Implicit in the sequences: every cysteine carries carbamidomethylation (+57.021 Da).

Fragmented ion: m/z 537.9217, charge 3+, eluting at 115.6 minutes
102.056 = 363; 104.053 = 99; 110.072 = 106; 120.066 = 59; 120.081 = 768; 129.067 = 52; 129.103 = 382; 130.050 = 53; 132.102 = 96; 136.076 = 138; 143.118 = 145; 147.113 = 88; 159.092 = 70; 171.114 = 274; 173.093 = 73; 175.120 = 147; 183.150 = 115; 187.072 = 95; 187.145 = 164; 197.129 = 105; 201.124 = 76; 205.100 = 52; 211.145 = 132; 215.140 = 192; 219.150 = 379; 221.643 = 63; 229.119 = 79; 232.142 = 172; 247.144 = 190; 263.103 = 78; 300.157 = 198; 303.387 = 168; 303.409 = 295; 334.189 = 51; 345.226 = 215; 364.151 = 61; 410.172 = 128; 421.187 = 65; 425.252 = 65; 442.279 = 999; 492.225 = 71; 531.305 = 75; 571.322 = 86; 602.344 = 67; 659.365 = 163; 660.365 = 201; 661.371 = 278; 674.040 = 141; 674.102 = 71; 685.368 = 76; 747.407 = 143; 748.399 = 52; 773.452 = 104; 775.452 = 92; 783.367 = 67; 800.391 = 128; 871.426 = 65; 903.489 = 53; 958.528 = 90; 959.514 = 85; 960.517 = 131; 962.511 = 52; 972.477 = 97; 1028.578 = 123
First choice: VFFDMTADNEPLGR
Estimated confidence: very high
Competing matches: none
Modifications: none | Error: +2.1 ppm | Matched intensity: 43% | Cleavages seen: 10 of 13 | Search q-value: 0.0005 | Neutral mass: 1610.743 Da
Peak annotations:
  102.056 imm(E)
  104.053 imm(M)
  120.081 imm(F)
  175.120 y1
  219.150 a2
  221.643 y4(2+)
  232.142 y2
  247.144 b2
  345.226 y3
  410.172 int(FFD)
  425.252 y4-NH3
  442.279 y4
  571.322 y5
  685.368 y6
  783.367 y7-NH3
  800.391 y7
  871.426 y8
  972.477 y9

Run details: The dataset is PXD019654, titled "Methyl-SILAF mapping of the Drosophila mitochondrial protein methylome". The specimen is from Drosophila melanogaster. Proteins were cut into peptides with trypsin. Ions fragmented via HCD.